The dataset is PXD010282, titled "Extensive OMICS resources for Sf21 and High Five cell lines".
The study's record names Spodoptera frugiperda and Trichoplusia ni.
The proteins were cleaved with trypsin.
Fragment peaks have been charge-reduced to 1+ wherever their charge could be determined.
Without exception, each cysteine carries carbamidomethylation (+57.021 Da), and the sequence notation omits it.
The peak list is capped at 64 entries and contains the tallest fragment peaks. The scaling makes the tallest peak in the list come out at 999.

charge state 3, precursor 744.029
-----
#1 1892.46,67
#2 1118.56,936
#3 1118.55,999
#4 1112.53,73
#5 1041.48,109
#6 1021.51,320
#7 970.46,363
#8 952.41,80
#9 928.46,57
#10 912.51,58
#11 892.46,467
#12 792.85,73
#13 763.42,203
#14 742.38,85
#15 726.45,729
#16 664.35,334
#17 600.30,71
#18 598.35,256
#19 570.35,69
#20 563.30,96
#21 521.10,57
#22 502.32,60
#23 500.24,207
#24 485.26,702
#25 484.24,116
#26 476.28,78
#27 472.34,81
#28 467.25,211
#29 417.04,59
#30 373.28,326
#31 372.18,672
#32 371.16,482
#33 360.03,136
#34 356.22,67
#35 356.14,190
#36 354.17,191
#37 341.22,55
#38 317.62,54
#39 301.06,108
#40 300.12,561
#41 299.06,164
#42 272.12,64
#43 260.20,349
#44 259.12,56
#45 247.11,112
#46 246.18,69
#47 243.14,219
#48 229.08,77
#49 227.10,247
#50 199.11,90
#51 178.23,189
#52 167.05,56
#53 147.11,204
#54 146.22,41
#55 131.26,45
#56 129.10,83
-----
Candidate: (+42.01)-ADAAIEKNDAAPEEVTSTEVK [almost certain, 99%]
Modifications: acetylation on the N-terminus; Elemental formula: C93H152N24O39; Calculated monoisotopic mass: 2229.0649 Da; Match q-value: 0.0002; Taxon: Trichoplusia ni; Residues the ladder does not order: A1-D2, E6-D9, T18-E19
What each peak is:
mz,ion
147.11,y1
246.18,y2
476.28,y4
563.30,y5
664.35,y6
763.42,y7
892.46,y8
1021.51,y9
1118.56,y10
229.08,b2
300.12,b3
371.16,b4
484.24,b5
970.46,b9
1041.48,b10
1112.53,b11
129.10,y1-H2O
272.12,a3
356.14,internal-PEE